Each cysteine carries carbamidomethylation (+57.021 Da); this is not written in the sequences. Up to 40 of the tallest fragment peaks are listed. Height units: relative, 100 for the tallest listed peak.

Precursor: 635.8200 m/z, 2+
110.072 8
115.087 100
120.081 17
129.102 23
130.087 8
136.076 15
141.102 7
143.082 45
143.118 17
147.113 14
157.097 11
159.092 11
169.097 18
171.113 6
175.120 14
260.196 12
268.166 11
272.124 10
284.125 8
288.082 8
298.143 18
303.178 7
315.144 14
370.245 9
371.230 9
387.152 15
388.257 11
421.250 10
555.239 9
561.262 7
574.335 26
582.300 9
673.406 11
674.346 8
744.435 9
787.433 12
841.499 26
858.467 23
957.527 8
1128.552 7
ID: [Carbamyl]-VGDDPAVWQLK (0.90)
Elemental formula: C57H87N15O18
Error: -7.8 ppm
Intensity explained: 70%
Organism: Homo sapiens
Precursor neutral mass: 1269.625 Da
Residues the ladder does not order: G2-D4
Fragment ions:
a(1): 115.087
y(1)-18: 129.102
y(1)-17: 130.087
internal PA-28: 141.102
b(1): 143.082
internal AV-28: 143.118
y(1): 147.113
immonium W: 159.092
internal PA: 169.097
internal AV: 171.113
y(2): 260.196
internal PAV: 268.166
internal DPA: 284.125
internal GDD: 288.082
internal WQ: 315.144
y(3)-18: 370.245
y(3)-17: 371.230
y(3): 388.257
y(7)(2+): 421.250
y(4): 574.335
internal PAVWQ: 582.300
y(5): 673.406
y(6): 744.435
y(7): 841.499
y(10): 1128.552

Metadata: The sample analysed here came from Homo sapiens. Experimental condition: material: lung tissue; clinical group: lung squamous cell carcinoma tumor; method: label-free LC-MS/MS, Q Exactive, basic reversed-phase fractionation; fraction: bRPLC fraction 11. The proteins had been digested by trypsin. Dissociation method: HCD.